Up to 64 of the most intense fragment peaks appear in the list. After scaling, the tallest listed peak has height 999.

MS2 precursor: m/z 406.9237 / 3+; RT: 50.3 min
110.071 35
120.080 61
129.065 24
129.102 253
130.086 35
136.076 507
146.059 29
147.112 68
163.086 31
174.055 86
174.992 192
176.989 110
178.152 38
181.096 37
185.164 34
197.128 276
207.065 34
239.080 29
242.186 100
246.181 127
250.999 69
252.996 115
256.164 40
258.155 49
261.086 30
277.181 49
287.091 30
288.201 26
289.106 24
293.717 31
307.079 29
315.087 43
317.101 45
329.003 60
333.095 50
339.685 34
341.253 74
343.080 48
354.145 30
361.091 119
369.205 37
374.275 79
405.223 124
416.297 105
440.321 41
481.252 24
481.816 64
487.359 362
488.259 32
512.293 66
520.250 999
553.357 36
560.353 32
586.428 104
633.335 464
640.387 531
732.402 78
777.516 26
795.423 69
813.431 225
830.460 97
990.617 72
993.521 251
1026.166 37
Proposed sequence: RTFDLVLKVK (prob. 99%)
Mods: none
Calculated mass: 1217.7496 Da
Precursor error: -0.3 ppm
Backbone bonds with an ion: 8 of 9
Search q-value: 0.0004
Source protein: DENN domain-containing protein 1B (DENND1B, Q6P3S1)
Labelled peaks: 120.08: F immonium; 129.10: y1-H2O; 130.09: y1-NH3; 147.11: y1; 246.18: y2; 258.16: b2; 293.72: y5++; 341.25: int VLK; 374.28: y3; 405.22: b3; 440.32: int VLKV; 487.36: y4; 520.25: b4; 586.43: y5; 633.34: b5; 732.40: b6

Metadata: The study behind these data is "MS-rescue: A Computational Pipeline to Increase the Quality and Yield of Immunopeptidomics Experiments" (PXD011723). The sample was prepared from Homo sapiens. Protease treatment was omitted before the peptides were measured. The mass spectrometer used for acquisition was Orbitrap Fusion Lumos.